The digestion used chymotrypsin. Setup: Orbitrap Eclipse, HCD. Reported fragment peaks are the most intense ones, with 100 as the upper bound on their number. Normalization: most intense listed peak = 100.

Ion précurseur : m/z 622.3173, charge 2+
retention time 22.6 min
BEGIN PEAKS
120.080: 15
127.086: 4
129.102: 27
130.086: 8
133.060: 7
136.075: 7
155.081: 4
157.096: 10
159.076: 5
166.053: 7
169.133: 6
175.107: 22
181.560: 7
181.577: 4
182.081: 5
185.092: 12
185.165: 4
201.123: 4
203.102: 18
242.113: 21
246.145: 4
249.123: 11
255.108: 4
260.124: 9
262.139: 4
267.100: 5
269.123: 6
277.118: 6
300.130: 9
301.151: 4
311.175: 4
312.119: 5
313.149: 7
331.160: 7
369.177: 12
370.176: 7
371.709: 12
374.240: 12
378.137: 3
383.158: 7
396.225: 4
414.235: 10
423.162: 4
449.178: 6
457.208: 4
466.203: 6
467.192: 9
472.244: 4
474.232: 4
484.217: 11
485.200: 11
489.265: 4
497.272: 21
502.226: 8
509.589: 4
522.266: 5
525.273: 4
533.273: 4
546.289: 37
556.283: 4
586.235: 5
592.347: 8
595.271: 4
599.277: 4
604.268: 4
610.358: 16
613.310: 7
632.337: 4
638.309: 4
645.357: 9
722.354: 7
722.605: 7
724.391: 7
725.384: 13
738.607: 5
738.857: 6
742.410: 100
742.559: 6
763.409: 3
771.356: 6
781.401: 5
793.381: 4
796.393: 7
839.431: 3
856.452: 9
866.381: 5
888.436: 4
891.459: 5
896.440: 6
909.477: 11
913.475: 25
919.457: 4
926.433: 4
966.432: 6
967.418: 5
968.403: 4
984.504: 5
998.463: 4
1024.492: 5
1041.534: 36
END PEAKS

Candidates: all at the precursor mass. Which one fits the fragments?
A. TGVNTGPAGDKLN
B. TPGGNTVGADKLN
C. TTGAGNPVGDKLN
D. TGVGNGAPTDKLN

TTGAGNPVGDKLN (C). The matched b and y ions number 7 for A, 6 for B, 18 for C and 6 for D.

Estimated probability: 0.99
Annotated peaks: 133.060 [y1]; 246.145 [y2]; 374.240 [y3]; 489.265 [y4]; 546.289 [y5]; 645.357 [y6]; 742.410 [y7]; 371.709 [y7^2]; 856.452 [y8]; 913.475 [y9]; 984.504 [y10]; 1041.534 [y11]; 203.102 [b2]; 260.124 [b3]; 331.160 [b4]; 502.226 [b6]; 599.277 [b7]; 556.283 [b12^2]; 472.244 [y4-NH3]; 724.391 [y7-H2O]; 725.384 [y7-NH3]; 839.431 [y8-NH3]; 896.440 [y9-NH3]; 185.092 [b2-H2O]; 242.113 [b3-H2O]; 313.149 [b4-H2O]; 370.176 [b5-H2O]; 484.217 [b6-H2O]; 485.200 [b6-NH3]; 175.107 [a2]; 474.232 [a6]; 613.310 [parent-H2O^2]; 129.102 [int(VG-CO)]; 157.096 [int(VG)]; 159.076 [int(TG)]; 269.123 [int(GNP)]; 300.130 [int(GAGN)]; 301.151 [int(GDK)]; 369.177 [int(PVGD)]; 414.235 [int(GDKL)]; 497.272 [int(PVGDK)]; 610.358 [int(PVGDKL)]